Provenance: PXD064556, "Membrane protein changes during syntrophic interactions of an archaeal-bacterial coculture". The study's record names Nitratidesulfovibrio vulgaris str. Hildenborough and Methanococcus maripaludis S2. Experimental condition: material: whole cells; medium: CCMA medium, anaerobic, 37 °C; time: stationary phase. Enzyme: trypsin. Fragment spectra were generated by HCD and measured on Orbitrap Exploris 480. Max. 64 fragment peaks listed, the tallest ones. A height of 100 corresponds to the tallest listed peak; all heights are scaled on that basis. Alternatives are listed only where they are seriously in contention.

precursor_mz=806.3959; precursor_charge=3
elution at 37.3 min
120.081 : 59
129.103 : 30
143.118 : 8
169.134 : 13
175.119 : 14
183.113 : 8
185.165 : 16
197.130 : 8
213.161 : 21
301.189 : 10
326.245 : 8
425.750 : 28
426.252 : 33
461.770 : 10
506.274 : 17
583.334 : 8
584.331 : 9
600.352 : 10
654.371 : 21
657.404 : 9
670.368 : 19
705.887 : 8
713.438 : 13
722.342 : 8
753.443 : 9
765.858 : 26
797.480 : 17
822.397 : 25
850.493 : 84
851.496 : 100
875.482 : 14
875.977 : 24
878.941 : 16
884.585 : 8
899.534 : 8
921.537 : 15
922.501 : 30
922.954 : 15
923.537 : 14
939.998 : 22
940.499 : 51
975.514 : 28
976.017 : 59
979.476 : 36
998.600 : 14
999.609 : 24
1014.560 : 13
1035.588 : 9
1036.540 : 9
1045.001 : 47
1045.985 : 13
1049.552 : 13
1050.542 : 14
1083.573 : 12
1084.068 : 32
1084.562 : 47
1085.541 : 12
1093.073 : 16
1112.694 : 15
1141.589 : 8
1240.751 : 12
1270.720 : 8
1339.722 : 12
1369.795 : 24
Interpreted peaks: [(120.081, "immonium F"), (175.119, "y_1"), (506.274, "y_4"), (722.342, "y_12(2+)"), (765.858, "y_13(2+)"), (822.397, "y_14(2+)"), (878.941, "y_15(2+)"), (979.476, "y_17(2+)"), (1045.001, "y_18(2+)")]
Best candidate: GTGIMNSLLSGYEPYRGDFPSR
Probability: 90%
Chemical formula: C106H161N29O34S | Theoretical neutral mass: 2416.1481 Da | Precursor error: +7.3 ppm | Matched intensity: 19% | Cleavages seen: 8 of 21 | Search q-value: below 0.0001 | Protein: Large ribosomal subunit assembly factor BipA (typA, Q729W6) | Protein positions: 466-487 | Taxon: Nitratidesulfovibrio vulgaris | Order not fixed by the main ion series: G1-I4, N6-S7, G11-D18, F19-S21
Likely interfering peptide: VLIVSHLGRPVEGEFDEAFSLAPVAAHLSR/4 at m/z 804.94, with b_2 213.161, b_3 326.245, y_5 583.334, y_6 654.371, y_7 753.443, y_8 850.493, y_9 921.537